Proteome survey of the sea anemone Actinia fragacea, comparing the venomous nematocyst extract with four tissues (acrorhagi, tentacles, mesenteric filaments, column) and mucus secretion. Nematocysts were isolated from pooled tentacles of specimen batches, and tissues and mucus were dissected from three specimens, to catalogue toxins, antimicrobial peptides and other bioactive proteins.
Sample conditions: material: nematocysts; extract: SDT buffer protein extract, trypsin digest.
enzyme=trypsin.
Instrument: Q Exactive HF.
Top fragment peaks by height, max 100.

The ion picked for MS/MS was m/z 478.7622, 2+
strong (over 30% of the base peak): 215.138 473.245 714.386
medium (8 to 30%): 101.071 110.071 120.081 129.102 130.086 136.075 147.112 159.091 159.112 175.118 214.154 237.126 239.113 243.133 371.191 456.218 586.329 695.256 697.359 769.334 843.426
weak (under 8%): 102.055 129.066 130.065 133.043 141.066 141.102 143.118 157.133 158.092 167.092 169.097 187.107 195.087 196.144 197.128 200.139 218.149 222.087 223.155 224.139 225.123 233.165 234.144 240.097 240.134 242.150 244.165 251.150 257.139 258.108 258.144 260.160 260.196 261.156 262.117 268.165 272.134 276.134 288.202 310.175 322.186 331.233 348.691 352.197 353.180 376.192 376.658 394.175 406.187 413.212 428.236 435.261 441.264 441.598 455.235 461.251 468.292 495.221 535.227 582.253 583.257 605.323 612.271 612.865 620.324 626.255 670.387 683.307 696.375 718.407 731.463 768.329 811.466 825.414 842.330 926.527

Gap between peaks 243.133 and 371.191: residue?
The gap comes to 128.058. The residue that fits is glutamine (Q), residue mass 128.059.

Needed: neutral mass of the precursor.
Take the m/z, subtract 1.00728, multiply what remains by 2, and you get 955.510 Da.

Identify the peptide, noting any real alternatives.
* LEQIPSNR [99%]

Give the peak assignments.
m/z 101.071: imm(Q)
m/z 102.055: imm(E)
m/z 158.092: y1-NH3
m/z 175.118: y1
m/z 214.154: QI-CO internal
m/z 215.138: a2
m/z 225.123: b2-H2O
m/z 237.126: y4(2+)
m/z 240.097: EQ-H2O internal
m/z 242.150: QI internal
m/z 243.133: b2
m/z 258.108: EQ internal
m/z 272.134: y2-NH3
m/z 348.691: y6-H2O(2+)
m/z 353.180: b3-H2O
m/z 371.191: b3
m/z 376.192: y3
m/z 413.212: y7-H2O(2+)
m/z 455.235: y4-H2O
m/z 456.218: y4-NH3
m/z 473.245: y4
m/z 586.329: y5
m/z 696.375: y6-H2O
m/z 697.359: y6-NH3
m/z 714.386: y6
m/z 825.414: y7-H2O
m/z 843.426: y7